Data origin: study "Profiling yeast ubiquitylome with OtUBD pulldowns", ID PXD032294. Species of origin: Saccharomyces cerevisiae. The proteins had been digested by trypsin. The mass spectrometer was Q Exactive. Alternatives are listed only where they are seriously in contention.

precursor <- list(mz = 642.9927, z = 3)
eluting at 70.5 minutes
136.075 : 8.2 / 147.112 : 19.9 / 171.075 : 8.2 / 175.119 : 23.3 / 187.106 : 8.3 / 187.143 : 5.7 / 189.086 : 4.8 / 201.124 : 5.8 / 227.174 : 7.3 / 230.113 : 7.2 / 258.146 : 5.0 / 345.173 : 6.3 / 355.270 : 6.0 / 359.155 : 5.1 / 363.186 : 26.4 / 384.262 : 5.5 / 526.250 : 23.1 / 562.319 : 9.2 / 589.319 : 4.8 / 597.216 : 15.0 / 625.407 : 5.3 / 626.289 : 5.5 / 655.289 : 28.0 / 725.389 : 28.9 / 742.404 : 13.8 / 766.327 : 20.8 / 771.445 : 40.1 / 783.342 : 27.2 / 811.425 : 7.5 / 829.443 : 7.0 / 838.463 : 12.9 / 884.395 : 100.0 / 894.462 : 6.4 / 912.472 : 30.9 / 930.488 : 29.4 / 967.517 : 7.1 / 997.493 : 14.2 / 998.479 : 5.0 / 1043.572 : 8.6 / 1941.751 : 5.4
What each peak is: y(1) (147.112), y(3) (363.186), y(4) (526.250), y(5) (655.289), y(6) (783.342), y(7) (884.395), y(8) (997.493), b(3) (355.270), b(7) (742.404), b(8) (829.443), b(9) (930.488), b(10) (1043.572), y(2)-H2O (258.146), y(3)-H2O (345.173), y(6)-NH3 (766.327), b(7)-NH3 (725.389), b(8)-H2O (811.425), b(9)-H2O (912.472), internal ST-H2O (171.075), internal ST (189.086), internal LL (227.174), internal TQ (230.113), internal TQE (359.155), Y immonium (136.075)
Candidates:
* KLLNEGSSTITQEYSEK 99%
PTMs: none; Calculated monoisotopic mass: 1925.9582 Da; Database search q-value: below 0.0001; Protein's organism: Saccharomyces cerevisiae; Measured neutral mass: 1925.956 Da; Order not fixed by the main ion series: K1-L3, N4-S7, S15-E16